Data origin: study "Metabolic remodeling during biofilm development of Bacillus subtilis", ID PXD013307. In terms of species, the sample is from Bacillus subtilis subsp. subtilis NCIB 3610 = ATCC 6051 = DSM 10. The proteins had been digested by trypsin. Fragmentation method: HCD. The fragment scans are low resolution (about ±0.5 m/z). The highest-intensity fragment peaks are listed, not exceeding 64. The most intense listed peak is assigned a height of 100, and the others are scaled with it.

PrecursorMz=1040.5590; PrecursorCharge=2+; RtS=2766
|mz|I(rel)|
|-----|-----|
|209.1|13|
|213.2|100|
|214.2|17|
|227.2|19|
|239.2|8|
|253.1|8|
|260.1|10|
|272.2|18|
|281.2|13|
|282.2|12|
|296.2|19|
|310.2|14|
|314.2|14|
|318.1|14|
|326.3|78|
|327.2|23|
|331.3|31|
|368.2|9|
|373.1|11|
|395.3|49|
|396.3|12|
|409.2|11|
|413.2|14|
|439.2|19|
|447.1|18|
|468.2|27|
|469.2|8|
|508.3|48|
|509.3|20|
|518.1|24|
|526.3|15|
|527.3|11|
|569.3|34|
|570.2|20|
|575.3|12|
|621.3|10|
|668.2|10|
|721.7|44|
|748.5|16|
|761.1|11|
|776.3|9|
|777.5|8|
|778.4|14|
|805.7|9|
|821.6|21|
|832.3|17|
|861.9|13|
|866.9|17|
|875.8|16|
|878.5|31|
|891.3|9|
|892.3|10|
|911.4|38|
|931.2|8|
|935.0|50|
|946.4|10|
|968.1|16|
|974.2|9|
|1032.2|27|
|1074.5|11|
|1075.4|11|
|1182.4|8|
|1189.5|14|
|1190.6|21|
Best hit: VIILSIHDDENYVTHALK
Certainty: 99%
Competing matches: n/a
PTMs: none
Elemental formula: C94H150N24O29
Precursor error: +1.6 ppm
Explained intensity: 46%
Cleavages seen: 13 of 17
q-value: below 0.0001
Taxon: Bacillus subtilis
Fragment ions:
- 213.2: b2
- 326.3: b3
- 508.3: b5-H2O
- 721.7: y12²⁺
- 911.4: b16²⁺
- 569.3: y5
- 331.3: y3
- 468.2: y4
- 821.6: y14²⁺
- 509.3: b5-H2O 13C
- 439.2: b4
- 748.5: a7
- 526.3: b5
- 314.2: y3-NH3
- 1189.5: y10
- 1074.5: y9
- 621.3: b6-H2O
- 668.2: y6
- 260.1: y2
- 776.3: b7
- 891.3: b8
- 469.2: y4 13C